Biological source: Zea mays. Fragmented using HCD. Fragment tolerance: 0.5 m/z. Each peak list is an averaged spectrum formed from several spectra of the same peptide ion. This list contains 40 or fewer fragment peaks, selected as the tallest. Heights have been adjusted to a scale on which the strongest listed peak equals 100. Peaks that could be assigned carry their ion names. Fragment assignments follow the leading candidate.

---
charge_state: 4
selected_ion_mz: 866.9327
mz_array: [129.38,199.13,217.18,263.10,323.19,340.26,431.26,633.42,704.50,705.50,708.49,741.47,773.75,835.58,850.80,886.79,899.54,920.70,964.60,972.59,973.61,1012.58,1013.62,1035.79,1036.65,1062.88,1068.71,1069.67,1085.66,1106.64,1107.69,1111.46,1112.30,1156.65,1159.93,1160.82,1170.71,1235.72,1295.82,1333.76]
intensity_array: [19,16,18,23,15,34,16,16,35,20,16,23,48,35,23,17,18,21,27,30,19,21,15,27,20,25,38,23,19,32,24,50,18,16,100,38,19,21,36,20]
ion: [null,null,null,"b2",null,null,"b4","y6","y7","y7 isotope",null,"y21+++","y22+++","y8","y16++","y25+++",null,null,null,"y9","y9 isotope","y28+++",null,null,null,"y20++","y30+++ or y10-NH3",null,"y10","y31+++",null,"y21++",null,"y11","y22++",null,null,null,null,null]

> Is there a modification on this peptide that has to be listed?
Yes, the peptide bears oxidation on M1.

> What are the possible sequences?
  M(ox)DPAFETPNKPPPTLLNAATWALHMAGSSNLR, probability 99%

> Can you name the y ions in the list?
y6, y7, y8, y9, y10, y11, y16, y20, y21, y22, y25, y28 and y31.

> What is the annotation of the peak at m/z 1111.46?
The peak at m/z 1111.46 is y21++: the last 21 residues (PPTLLNAATWALHMAGSSNLR), charge 2+.

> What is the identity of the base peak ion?
Identity of m/z 1159.93: y22++ - the last 22 residues (PPPTLLNAATWALHMAGSSNLR), charge 2+.